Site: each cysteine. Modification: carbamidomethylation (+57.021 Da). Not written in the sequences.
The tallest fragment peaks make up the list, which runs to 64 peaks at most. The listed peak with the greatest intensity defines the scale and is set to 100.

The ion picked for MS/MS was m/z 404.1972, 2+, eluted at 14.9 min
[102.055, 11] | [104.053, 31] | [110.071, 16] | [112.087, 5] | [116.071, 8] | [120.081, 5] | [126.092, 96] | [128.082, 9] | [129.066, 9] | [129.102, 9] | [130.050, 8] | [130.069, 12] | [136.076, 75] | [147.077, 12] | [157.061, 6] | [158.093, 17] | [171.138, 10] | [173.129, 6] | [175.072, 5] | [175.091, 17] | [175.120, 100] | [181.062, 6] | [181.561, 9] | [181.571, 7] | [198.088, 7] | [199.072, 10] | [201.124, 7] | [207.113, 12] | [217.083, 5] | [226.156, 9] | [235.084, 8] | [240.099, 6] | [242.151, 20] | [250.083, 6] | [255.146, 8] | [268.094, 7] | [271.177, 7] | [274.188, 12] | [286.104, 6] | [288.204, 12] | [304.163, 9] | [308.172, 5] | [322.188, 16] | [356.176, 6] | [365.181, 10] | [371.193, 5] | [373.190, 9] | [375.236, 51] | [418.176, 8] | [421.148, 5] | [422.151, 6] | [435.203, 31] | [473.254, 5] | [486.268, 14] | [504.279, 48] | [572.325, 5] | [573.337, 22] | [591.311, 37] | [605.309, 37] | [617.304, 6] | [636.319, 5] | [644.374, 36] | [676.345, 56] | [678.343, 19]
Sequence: [Acetyl]-SSSESIR - 0.99
Modifications: acetylation on the N-terminus
Theoretical neutral mass: 806.3770 Da
Precursor mass error: +3.5 ppm
Explained intensity: 32%
Backbone bonds with an ion: 6 of 6
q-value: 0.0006
Protein match: Adenylate kinase (ADK1, P07170)
Protein's organism: Saccharomyces cerevisiae
Order not shown by the fragments: none
Identified fragments:
[102.055, 11] "a1" | [104.053, 31] "?" | [110.071, 16] "?" | [112.087, 5] "immonium R-NH3" | [116.071, 8] "?" | [120.081, 5] "?" | [126.092, 96] "?" | [128.082, 9] "?" | [129.066, 9] "?" | [129.102, 9] "?" | [130.050, 8] "b1" | [130.069, 12] "?" | [136.076, 75] "?" | [147.077, 12] "?" | [157.061, 6] "?" | [158.093, 17] "y1-NH3" | [171.138, 10] "?" | [173.129, 6] "?" | [175.072, 5] "?" | [175.091, 17] "?" | [175.120, 100] "y1" | [181.062, 6] "?" | [181.561, 9] "?" | [181.571, 7] "?" | [198.088, 7] "?" | [199.072, 10] "b2-H2O" | [201.124, 7] "?" | [207.113, 12] "?" | [217.083, 5] "b2" | [226.156, 9] "?" | [235.084, 8] "?" | [240.099, 6] "?" | [242.151, 20] "?" | [250.083, 6] "?" | [255.146, 8] "?" | [268.094, 7] "?" | [271.177, 7] "y2-NH3" | [274.188, 12] "?" | [286.104, 6] "b3-H2O" | [288.204, 12] "y2" | [304.163, 9] "?" | [308.172, 5] "?" | [322.188, 16] "?" | [356.176, 6] "?" | [365.181, 10] "?" | [371.193, 5] "?" | [373.190, 9] "?" | [375.236, 51] "y3" | [418.176, 8] "?" | [421.148, 5] "?" | [422.151, 6] "?" | [435.203, 31] "?" | [473.254, 5] "?" | [486.268, 14] "y4-H2O" | [504.279, 48] "y4" | [572.325, 5] "?" | [573.337, 22] "?" | [591.311, 37] "y5" | [605.309, 37] "?" | [617.304, 6] "?" | [636.319, 5] "?" | [644.374, 36] "?" | [676.345, 56] "?" | [678.343, 19] "y6"

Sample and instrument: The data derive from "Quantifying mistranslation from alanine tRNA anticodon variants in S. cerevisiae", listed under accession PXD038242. Sample source (organism): Saccharomyces cerevisiae. Recorded for this sample: material: cells; medium: medium lacking leucine and uracil. Protease for the digest: trypsin. Mass spectrometer: Orbitrap Eclipse. Fragmentation method: HCD.